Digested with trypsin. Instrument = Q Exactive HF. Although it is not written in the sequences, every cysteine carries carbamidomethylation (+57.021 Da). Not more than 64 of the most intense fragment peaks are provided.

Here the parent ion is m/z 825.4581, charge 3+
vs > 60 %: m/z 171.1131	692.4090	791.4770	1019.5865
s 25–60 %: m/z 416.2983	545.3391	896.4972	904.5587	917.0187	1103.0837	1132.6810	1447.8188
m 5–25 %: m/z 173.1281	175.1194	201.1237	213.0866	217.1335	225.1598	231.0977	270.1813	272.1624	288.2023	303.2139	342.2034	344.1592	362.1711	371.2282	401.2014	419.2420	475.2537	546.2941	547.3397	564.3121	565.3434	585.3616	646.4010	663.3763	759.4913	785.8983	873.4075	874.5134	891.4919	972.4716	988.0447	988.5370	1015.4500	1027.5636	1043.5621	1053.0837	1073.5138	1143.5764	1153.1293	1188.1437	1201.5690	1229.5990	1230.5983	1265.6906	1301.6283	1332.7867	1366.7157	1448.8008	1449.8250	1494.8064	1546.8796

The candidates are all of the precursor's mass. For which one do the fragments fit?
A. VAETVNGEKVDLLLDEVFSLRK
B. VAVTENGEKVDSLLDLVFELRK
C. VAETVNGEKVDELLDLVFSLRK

B - VAVTENGEKVDSLLDLVFELRK.

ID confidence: 0.99
Fragment assignments: 303.2139 (y2), 416.2983 (y3), 545.3391 (y4), 692.4090 (y5), 791.4770 (y6), 904.5587 (y7), 1019.5865 (y8), 1132.6810 (y9), 1332.7867 (y11), 1447.8188 (y12), 1546.8796 (y13), 988.0447 (y17^2), 1103.0837 (y19^2), 1188.1437 (y21^2), 171.1131 (b2), 270.1813 (b3), 371.2282 (b4), 1229.5990 (b12), 785.8983 (b15^2), 1043.5621 (y18-H2O^2), 173.1281 (int VT-CO), 201.1237 (int VT), 213.0866 (int TE-H2O), 231.0977 (int TE), 272.1624 (int AVT), 342.2034 (int LLD), 401.2014 (int AVTE), 475.2537 (int DLVF), 1230.5983 (b12+i)